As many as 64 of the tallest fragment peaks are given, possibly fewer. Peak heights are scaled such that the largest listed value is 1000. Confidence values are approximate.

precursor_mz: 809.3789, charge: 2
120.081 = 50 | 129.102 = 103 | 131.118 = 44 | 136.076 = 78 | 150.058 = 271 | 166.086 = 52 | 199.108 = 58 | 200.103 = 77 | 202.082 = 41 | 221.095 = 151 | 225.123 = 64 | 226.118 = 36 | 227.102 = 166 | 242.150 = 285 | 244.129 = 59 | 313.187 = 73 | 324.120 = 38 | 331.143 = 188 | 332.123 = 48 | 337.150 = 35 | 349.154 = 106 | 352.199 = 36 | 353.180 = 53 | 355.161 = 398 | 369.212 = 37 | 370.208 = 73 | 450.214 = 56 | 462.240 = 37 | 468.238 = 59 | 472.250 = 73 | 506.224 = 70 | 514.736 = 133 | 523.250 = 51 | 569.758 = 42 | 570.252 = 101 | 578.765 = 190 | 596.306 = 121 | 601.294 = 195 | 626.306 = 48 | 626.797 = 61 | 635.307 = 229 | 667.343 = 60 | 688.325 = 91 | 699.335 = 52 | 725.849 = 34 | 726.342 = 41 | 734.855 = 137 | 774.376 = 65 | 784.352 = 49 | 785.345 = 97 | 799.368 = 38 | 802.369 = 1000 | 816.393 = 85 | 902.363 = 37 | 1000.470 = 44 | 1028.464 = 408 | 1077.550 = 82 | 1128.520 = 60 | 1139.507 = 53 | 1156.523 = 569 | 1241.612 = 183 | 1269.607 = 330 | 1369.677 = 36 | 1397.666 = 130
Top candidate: DRSLESNPEQLQAM
Match probability: 0.99
Lower-ranked matches: none found
Mods: none
Error: -2.0 ppm
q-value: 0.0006
Source protein: Helicase MOV-10 (MOV10, Q9HCE1)
Position in protein: 494-507
Protein's organism: Homo sapiens
Precursor neutral mass: 1616.743 Da
Specificity: one end was not made by the enzyme
Assigned peaks: 802.369: b7, 1156.523: b10, 1028.464: b9, 355.161: int(PEQ), 1269.607: b11, 242.150: int(QL), 150.058: y1, 635.307: b11^2+, 601.294: b5, 578.765: b10^2+, 331.143: y3-H2O, 1241.612: a11, 227.102: int(PE), 221.095: y2, 734.855: b13^2+, 514.736: b9^2+, 1397.666: b12, 596.306: int(PEQLQ), 349.154: y3, 570.252: b10-NH3^2+, 785.345: b7-NH3, 688.325: b6, 816.393: y7, 200.103: int(QA), 472.250: b4, 313.187: int(LQA), 370.208: int(QLQ), 506.224: b9-NH3^2+, 774.376: a7, 626.797: b11-NH3^2+, 1128.520: a10, 667.343: int(PEQLQA), 199.108: int(PE-CO), 450.214: b8^2+, 1139.507: b10-NH3, 699.335: b12^2+, 784.352: b7-H2O, 626.306: b11-H2O^2+, 332.123: y3-NH3, 1000.470: a9, 569.758: b10-H2O^2+, 202.082: int(SN), 726.342: b13-NH3^2+, 799.368: y7-NH3, 462.240: y4, 1369.677: a12, 337.150: int(PEQ-H2O), 725.849: b13-H2O^2+

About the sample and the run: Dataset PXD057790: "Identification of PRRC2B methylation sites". The sample comes from Homo sapiens. Sample conditions: strain: HEK 293T; extract: chymotrypsin digest. Proteolysis was carried out with chymotrypsin. The peptide ions were fragmented by HCD; the mass spectrometer was Q Exactive.